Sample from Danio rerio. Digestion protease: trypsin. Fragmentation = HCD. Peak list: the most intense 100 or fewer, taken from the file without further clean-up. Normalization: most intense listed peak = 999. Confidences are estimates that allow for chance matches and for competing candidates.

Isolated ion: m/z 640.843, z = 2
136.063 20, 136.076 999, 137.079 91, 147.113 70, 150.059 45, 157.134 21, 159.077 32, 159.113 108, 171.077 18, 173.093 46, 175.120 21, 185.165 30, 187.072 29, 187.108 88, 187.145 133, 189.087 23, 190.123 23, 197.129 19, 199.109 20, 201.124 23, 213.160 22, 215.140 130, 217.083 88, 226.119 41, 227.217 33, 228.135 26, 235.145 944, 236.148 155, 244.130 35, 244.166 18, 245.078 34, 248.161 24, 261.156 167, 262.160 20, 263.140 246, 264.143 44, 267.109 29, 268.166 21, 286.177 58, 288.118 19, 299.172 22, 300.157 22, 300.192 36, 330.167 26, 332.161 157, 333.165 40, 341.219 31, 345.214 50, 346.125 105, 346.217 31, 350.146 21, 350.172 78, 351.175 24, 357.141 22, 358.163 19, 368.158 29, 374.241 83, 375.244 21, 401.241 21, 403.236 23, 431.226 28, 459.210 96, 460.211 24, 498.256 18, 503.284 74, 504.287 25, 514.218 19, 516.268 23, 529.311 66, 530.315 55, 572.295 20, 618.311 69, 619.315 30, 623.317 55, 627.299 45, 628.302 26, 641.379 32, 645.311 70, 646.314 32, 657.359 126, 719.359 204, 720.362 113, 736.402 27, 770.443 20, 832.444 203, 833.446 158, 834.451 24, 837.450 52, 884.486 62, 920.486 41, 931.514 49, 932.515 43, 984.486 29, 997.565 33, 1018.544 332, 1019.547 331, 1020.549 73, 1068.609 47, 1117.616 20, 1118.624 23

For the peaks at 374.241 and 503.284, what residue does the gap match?
The difference is 129.043, which corresponds to glutamate (E), residue mass 129.043.

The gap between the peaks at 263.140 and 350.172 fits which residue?
A difference of 87.032 is observed; it matches serine (S), residue mass 87.032.

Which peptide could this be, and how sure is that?
YVSVITDEINK, 99%

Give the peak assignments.
136.076 Imm-Y | 137.079 Imm-Y isotope | 147.113 y1+ | 159.113 int VS-CO | 185.165 int VI-CO | 187.108 int VS | 187.145 int IT-CO | 189.087 int TD-CO | 197.129 int IT-H2O | 213.160 int VI | 215.140 int IT | 217.083 int TD | 228.135 int IN | 235.145 a2+ | 236.148 a2+ isotope | 244.130 y2-NH3+ | 245.078 int DE | 261.156 y2+ | 262.160 y2+ isotope | 263.140 b2+ | 264.143 b2+ isotope | 268.166 int VSV-H2O | 286.177 int VSV | 300.192 int SVI | 330.167 int ITD | 332.161 b3-H2O+ | 333.165 b3-H2O+ isotope | 346.125 int TDE | 350.172 b3+ | 351.175 b3+ isotope | 358.163 int DEI | 374.241 y3+ | 375.244 y3+ isotope | 401.241 int SVIT | 431.226 b4-H2O+ | 459.210 int ITDE | 460.211 int ITDE isotope | 503.284 y4+ | 504.287 y4+ isotope | 618.311 y5+ | 619.315 y5+ isotope | 719.359 y6+ | 720.362 y6+ isotope | 832.444 y7+ | 833.446 y7+ isotope | 834.451 y7+ 2nd isotope | 931.514 y8+ | 932.515 y8+ isotope | 1018.544 y9+ | 1019.547 y9+ isotope | 1020.549 y9+ 2nd isotope | 1117.616 y10+ | 1118.624 y10+ isotope